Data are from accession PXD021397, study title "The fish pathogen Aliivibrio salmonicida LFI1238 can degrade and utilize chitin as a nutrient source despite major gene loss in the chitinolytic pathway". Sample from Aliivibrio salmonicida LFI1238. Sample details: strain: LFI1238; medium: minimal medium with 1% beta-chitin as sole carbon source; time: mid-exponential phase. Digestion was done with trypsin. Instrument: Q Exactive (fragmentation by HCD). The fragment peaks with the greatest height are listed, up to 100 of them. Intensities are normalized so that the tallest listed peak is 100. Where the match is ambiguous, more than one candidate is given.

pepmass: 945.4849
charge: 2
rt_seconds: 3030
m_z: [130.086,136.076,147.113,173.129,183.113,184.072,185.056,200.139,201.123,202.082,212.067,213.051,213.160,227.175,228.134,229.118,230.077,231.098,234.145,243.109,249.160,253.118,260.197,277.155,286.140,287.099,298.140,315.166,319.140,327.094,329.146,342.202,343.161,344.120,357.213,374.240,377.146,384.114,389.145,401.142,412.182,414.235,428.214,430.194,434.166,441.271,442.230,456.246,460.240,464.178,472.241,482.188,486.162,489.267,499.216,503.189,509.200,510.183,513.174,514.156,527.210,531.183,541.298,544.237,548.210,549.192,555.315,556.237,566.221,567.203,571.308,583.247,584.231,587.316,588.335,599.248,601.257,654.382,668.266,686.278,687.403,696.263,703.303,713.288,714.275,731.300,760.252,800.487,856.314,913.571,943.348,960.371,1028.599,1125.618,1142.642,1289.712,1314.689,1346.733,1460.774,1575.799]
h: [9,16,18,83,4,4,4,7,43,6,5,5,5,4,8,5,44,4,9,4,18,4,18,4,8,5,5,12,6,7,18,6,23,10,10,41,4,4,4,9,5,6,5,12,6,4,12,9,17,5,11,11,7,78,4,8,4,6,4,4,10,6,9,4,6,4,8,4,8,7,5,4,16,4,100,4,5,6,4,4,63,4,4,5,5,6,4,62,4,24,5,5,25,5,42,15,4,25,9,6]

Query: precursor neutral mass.
It comes to 1888.955 Da, via (m/z − 1.00728) × 2.

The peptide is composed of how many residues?
It has 17 residues.

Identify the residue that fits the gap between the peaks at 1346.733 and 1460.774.
The residue matching the gap of 114.041 is asparagine (N), residue mass 114.043.

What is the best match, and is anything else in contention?
SLNDNGFNDILVVDNLK [0.99]

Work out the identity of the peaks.
y5 588.335
a2 173.129
y4 489.267
y6 687.403
y7 800.487
int. ND 230.077
b2 201.123
y10 1142.642
y3 374.240
y9 1028.599
y12 1346.733
y8 913.571
int. LND 343.161
int. VDN 329.146
y1 147.113
y2 260.197
b6-NH3 584.231
y11 1289.712
b3 315.166
b4 430.194
int. VDNL 442.230
y4-NH3 472.241
b5-NH3 527.210
y3-NH3 357.213
int. NDN 344.120
y1-NH3 130.086
int. NDNG 401.142
int. NDIL 456.246
y13 1460.774
int. LN 228.134
int. LN-CO 200.139
int. ND-CO 202.082
int. DNGF 434.166
y14 1575.799
int. NGF 319.140
int. DIL 342.202
b7-NH3 731.300
b9-NH3 960.371
y10-NH3 1125.618
y5-NH3 571.308
int. DNG 287.099
int. VVDN 428.214
b3-NH3 298.140
b4-H2O 412.182
b6 601.257
int. DI 229.118
int. LV 213.160
b2-H2O 183.113
b6-H2O 583.247
int. DILV 441.271
b5 544.237
int. IL 227.175
int. FND 377.146

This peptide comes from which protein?
ADP-L-glycero-D-manno-heptose-6-epimerase (hldD, B6EPB6), residues 18 to 34.